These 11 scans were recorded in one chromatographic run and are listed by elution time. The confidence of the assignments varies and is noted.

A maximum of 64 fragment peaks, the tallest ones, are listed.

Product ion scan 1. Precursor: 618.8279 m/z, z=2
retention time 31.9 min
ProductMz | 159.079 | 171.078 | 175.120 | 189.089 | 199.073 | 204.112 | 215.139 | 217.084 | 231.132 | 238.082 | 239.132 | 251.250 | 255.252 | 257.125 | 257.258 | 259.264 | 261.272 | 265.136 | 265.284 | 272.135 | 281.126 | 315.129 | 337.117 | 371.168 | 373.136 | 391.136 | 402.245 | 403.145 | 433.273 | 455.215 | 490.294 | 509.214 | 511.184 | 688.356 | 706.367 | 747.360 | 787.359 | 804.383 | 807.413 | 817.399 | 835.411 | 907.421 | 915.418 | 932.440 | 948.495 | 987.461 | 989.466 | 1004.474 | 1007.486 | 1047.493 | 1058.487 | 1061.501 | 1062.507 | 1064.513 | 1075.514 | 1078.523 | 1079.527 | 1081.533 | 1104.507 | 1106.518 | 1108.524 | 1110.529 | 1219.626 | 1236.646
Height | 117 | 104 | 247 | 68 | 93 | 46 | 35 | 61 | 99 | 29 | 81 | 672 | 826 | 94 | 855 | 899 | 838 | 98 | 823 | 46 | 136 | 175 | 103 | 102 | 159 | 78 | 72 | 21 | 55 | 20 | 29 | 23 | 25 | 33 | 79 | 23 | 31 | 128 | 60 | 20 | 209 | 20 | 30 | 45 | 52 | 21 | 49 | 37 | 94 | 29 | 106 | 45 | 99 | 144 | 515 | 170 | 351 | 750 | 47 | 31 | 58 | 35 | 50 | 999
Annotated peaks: {"175.120": "y1", "272.135": "y2-NH3", "402.245": "y3", "433.273": "b1", "490.294": "b2", "688.356": "b4-H2O", "706.367": "b4", "747.360": "y6", "787.359": "y7-NH3", "804.383": "y7", "807.413": "a5", "817.399": "b5-H2O", "835.411": "b5", "948.495": "b6", "1236.646": "precursor"}
Interpretation: [TMTpro]-QGESEINR
ID confidence: good, 90%
Modified residues: a TMTpro tag on the N-terminus
Molecular formula: C44[13C]7H86N14[15N]2O19
Protein: Cytoskeleton-associated protein 4 isoform X2 (Ckap4, A0A9J7F639)
Neutral mass: 1235.641 Da

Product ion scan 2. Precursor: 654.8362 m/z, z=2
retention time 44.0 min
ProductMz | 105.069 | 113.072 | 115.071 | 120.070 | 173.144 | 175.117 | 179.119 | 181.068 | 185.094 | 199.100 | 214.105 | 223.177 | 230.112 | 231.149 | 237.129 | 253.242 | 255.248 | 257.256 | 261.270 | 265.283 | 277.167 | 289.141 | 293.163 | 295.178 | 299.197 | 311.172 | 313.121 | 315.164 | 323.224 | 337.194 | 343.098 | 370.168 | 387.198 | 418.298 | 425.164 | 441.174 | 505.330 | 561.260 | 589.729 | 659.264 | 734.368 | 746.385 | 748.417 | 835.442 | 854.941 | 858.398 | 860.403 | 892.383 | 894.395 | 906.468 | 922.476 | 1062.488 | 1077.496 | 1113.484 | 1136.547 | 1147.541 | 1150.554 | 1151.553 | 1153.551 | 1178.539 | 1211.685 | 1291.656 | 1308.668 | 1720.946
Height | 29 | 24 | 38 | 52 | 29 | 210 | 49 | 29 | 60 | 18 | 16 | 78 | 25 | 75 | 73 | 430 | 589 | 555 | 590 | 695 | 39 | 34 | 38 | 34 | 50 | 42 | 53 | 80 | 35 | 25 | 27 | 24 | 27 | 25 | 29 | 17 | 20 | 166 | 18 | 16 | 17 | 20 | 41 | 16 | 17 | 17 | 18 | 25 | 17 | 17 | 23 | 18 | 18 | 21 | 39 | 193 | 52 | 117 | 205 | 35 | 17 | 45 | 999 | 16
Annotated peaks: {"175.117": "y1", "370.168": "y3-NH3", "387.198": "y3", "418.298": "b1", "505.330": "b2", "561.260": "y5", "659.264": "y6-NH3", "748.417": "b4", "835.442": "b5", "922.476": "b6", "1308.668": "precursor"}
Interpretation: [TMTpro]-LSQDSSPDR
ID confidence: good, 90%
Modified residues: a TMTpro tag on the N-terminus
Molecular formula: C47[13C]7H90N14[15N]2O21
Protein: Rho guanine nucleotide exchange factor 10 (Arhgef10, A0A9J7J650)
Neutral mass: 1307.658 Da

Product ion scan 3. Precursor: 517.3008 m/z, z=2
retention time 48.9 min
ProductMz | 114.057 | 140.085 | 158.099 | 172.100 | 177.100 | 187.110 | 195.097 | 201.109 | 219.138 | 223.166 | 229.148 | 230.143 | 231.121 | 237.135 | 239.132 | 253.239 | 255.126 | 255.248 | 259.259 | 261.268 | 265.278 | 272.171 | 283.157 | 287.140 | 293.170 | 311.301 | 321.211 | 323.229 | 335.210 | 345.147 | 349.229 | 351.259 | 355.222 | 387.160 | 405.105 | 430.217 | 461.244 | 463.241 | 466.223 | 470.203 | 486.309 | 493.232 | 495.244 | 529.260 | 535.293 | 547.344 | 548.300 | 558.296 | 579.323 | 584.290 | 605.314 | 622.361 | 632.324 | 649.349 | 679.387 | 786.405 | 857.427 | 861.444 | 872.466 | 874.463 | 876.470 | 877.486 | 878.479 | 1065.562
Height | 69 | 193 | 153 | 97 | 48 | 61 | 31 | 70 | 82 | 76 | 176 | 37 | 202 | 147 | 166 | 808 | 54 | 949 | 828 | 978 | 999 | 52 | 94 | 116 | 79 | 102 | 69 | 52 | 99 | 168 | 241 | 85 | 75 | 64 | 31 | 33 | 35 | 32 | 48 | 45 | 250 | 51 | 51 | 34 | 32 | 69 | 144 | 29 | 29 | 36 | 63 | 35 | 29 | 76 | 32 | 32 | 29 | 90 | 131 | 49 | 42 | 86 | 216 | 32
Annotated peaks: {"272.171": "y2", "486.309": "y4", "548.300": "b3", "649.349": "b4"}
Interpretation: [TMTpro]-AGDTIPR
ID confidence: good, 85%
Modified residues: a TMTpro tag on the N-terminus
Molecular formula: C38[13C]7H77N11[15N]2O14
Neutral mass: 1032.587 Da

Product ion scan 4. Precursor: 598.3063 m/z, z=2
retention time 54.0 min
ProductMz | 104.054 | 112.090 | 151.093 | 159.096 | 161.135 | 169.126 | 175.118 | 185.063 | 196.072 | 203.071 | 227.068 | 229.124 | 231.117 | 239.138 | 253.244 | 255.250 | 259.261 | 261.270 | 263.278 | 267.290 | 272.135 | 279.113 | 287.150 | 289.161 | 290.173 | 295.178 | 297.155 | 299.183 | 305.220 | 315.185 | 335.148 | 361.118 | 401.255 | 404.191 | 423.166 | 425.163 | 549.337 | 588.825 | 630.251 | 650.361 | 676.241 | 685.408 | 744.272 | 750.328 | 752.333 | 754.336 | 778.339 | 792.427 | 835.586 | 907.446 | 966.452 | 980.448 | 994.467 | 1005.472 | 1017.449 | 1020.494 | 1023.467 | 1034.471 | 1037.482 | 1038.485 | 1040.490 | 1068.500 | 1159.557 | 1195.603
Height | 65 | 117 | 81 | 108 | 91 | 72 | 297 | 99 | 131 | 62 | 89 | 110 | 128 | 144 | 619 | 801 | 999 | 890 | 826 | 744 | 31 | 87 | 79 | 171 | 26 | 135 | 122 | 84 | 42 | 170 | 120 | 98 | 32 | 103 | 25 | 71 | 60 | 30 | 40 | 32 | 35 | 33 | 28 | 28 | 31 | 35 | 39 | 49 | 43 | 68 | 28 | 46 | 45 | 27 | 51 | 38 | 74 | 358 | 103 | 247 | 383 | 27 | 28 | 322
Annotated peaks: {"104.054": "imm. M", "175.118": "y1", "272.135": "y2-NH3", "289.161": "y2", "404.191": "y3", "549.337": "b2", "630.251": "y5-NH3", "792.427": "b4", "907.446": "b5", "1195.603": "precursor"}
Interpretation: [TMTpro]-LMQDDNR
ID confidence: good, 90%
Modified residues: a TMTpro tag on the N-terminus
Molecular formula: C42[13C]7H83N13[15N]2O17S
Neutral mass: 1194.598 Da

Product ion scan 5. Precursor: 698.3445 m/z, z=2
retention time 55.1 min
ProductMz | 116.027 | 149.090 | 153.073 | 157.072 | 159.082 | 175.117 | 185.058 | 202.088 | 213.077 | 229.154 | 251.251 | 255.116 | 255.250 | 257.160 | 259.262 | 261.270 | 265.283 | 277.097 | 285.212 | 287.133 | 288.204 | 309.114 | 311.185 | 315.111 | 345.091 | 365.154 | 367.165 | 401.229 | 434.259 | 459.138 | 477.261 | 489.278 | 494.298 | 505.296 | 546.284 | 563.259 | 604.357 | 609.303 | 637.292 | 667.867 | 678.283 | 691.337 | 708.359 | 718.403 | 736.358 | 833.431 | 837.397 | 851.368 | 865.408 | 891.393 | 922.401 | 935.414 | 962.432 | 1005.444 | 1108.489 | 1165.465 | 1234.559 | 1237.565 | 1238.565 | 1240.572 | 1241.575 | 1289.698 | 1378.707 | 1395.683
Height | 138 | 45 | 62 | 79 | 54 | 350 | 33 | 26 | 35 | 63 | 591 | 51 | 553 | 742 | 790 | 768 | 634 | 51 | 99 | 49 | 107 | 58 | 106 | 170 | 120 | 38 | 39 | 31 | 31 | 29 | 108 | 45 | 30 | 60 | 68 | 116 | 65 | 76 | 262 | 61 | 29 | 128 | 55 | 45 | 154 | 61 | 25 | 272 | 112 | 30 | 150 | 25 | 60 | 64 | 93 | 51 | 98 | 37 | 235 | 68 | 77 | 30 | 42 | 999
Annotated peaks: {"175.117": "y1", "288.204": "y2", "434.259": "b1", "505.296": "b2", "563.259": "y4", "604.357": "b3", "678.283": "y5", "718.403": "b4", "833.431": "b5", "891.393": "y7", "962.432": "y8", "1108.489": "b7", "1395.683": "precursor"}
Interpretation: [TMTpro]-EAVNDC[Carbamidomethyl]DIR
ID confidence: good, 90%
Modified residues: a TMTpro tag on the N-terminus and carbamidomethylation on C6
Molecular formula: C50[13C]7H95N15[15N]2O21S
Neutral mass: 1394.674 Da
Looks chimeric with: [TMTpro]-GDC[Carbamidomethyl]VEC[Carbamidomethyl]M[Oxidation]AC[Carbamidomethyl]SDNTVR, charge 3, m/z 698.63; its peaks: b2 477.261, y4 489.278, b3 637.292, y6 691.337, b4 736.358, y7 851.368, y8 922.401

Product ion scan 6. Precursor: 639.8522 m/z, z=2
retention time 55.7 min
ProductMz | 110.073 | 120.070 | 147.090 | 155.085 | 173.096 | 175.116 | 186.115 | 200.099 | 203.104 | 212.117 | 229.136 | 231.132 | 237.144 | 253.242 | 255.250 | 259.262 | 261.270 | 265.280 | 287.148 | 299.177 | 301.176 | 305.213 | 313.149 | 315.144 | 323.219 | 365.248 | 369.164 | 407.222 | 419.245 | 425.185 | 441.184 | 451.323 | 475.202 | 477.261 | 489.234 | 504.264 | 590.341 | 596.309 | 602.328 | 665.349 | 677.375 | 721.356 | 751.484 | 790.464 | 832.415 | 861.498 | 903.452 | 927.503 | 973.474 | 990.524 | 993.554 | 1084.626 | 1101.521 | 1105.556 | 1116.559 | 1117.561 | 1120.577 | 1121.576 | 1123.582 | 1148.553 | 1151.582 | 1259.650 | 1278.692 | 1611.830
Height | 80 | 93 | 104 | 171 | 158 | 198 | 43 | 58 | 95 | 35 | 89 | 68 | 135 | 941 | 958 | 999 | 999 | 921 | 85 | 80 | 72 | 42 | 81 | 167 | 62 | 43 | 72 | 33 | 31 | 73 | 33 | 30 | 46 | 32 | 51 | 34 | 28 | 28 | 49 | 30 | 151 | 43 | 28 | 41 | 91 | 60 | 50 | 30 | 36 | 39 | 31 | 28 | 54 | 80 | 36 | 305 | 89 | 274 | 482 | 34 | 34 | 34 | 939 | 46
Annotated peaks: {"175.116": "y1", "305.213": "intact tag", "489.234": "y4", "602.328": "y5", "677.375": "b4", "790.464": "b5", "832.415": "y7", "861.498": "b6", "903.452": "y8", "990.524": "b7", "1278.692": "precursor"}
Interpretation: [TMTpro]-AATELAENR
ID confidence: good, 90%
Modified residues: a TMTpro tag on the N-terminus
Molecular formula: C47[13C]7H92N14[15N]2O19
Neutral mass: 1277.690 Da

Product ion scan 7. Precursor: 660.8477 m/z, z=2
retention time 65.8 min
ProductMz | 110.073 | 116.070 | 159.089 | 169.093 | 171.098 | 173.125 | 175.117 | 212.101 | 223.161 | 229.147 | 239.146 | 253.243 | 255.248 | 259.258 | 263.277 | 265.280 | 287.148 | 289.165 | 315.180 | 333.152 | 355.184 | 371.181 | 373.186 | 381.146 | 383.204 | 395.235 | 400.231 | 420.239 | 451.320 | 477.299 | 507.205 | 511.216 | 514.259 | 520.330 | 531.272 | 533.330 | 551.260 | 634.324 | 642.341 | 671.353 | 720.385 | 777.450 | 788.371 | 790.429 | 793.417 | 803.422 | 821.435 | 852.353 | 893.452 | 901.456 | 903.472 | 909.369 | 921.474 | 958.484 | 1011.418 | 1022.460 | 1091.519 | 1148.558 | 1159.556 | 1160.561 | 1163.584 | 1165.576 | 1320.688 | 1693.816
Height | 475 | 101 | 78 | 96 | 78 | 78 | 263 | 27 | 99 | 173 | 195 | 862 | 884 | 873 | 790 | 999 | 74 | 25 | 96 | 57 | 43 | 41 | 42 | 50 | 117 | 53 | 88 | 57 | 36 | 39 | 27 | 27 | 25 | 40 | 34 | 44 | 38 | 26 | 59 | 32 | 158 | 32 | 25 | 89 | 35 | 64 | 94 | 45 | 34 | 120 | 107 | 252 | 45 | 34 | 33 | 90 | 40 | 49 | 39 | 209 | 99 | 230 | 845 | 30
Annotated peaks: {"175.117": "y1", "383.204": "y3-NH3", "400.231": "y3", "420.239": "b1", "531.272": "y4", "533.330": "b2", "788.371": "y6", "790.429": "b4", "901.456": "y7", "903.472": "b5-H2O", "921.474": "b5", "1320.688": "precursor"}
Interpretation: [TMTpro]-DLEQMPQR
ID confidence: good, 90%
Modified residues: a TMTpro tag on the N-terminus
Molecular formula: C49[13C]7H94N14[15N]2O18S
Neutral mass: 1319.681 Da

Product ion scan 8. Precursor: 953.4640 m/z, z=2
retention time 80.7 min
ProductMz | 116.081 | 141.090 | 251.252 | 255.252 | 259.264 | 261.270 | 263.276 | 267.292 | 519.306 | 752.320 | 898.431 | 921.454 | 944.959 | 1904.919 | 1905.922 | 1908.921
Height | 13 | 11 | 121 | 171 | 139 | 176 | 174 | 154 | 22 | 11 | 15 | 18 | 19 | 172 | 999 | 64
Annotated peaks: {"519.306": "b2", "944.959": "precursor-NH3++", "1905.922": "precursor"}
Interpretation: [TMTpro]-VDGESLC[Carbamidomethyl]DDC[Carbamidomethyl]K[TMTpro]
ID confidence: tentative, 60%
Neutral mass: 1904.913 Da

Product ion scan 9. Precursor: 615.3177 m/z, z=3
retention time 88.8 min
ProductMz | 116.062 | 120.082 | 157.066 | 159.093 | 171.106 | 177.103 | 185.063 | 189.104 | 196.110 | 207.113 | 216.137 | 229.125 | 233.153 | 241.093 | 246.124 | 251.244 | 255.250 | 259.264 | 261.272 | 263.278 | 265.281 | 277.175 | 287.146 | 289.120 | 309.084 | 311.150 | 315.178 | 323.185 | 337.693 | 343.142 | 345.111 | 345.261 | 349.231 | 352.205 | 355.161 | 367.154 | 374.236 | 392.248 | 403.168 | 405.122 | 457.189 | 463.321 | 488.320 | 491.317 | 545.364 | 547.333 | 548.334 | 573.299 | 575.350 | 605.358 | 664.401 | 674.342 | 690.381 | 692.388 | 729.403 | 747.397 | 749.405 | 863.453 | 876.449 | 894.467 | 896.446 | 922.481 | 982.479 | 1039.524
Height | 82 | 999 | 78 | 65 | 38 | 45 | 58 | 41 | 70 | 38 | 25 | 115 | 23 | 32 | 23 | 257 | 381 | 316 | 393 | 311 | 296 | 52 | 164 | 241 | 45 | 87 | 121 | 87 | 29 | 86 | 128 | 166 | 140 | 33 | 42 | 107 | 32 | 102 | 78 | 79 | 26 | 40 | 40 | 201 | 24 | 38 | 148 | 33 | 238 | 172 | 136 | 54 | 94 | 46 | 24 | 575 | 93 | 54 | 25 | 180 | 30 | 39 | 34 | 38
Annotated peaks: {"120.082": "imm. F", "392.248": "b1", "463.321": "a2", "488.320": "y4", "491.317": "b2", "548.334": "b3", "575.350": "y5", "605.358": "b4", "690.381": "y6", "692.388": "b5", "747.397": "y7", "749.405": "b6", "863.453": "b8", "876.449": "y8-H2O", "894.467": "y8", "922.481": "precursor++"}
Interpretation: [TMTpro]-SVGGSGGGSFGDSLVTR
ID confidence: firm, 99%
Modified residues: a TMTpro tag on the N-terminus
Molecular formula: C71[13C]7H127N21[15N]2O28
Protein: Prelamin-A/C (Lmna, A0A9J7J7R1)
Neutral mass: 1842.931 Da

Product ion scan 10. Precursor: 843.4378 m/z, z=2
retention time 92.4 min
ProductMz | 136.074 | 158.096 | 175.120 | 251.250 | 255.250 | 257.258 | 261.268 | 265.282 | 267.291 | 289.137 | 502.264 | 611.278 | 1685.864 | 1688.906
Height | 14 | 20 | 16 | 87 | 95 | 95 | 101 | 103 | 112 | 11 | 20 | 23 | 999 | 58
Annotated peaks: {"136.074": "imm. Y", "175.120": "y1", "611.278": "y5", "1685.864": "precursor"}
Interpretation: [TMTpro]-TAELLQDEYSGR
ID confidence: tentative, 60%
Neutral mass: 1684.861 Da

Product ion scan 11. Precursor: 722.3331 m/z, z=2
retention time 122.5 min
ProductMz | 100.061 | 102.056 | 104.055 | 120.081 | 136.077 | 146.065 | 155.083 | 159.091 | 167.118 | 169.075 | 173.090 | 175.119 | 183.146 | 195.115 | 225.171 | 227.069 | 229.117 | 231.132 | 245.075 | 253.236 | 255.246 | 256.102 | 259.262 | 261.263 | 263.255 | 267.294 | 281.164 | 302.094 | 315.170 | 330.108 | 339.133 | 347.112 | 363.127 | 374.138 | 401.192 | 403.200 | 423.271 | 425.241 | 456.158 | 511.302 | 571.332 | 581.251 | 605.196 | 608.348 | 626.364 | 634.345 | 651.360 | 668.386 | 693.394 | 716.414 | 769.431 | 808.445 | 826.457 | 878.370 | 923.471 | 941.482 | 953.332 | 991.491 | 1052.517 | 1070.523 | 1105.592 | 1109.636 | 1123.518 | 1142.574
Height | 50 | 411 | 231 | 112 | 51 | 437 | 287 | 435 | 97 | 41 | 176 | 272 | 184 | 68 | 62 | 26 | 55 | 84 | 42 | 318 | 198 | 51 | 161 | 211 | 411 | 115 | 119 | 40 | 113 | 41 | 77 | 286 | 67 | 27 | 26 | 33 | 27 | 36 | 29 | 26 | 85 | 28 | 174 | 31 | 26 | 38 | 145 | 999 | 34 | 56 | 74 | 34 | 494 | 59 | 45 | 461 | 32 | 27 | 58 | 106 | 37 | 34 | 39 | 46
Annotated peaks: {"102.056": "imm. E", "104.055": "imm. M", "146.065": "a1", "159.091": "imm. W", "175.119": "y1", "245.075": "int ED", "374.138": "b3", "571.332": "y4", "651.360": "y5-NH3", "668.386": "y5", "769.431": "y6", "808.445": "y7-H2O", "826.457": "y7", "923.471": "y8-H2O", "941.482": "y8", "1052.517": "y9-H2O", "1070.523": "y9"}
Interpretation: [Acetyl]-MEAEDGTPPLWR
ID confidence: firm, 99%
Modified residues: acetylation on the N-terminus
Molecular formula: C63H94N16O21S
Neutral mass: 1442.652 Da

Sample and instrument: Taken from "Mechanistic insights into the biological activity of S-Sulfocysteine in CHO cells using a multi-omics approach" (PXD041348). The sample comes from Cricetulus griseus. Sample details: run type: fraction series; strain: CHO-K1 GS; material: cells; extract: tryptic peptides, high pH reversed-phase fraction; fraction: fraction 1. The enzyme used for digestion was trypsin. Analysis was carried out on timsTOF Pro.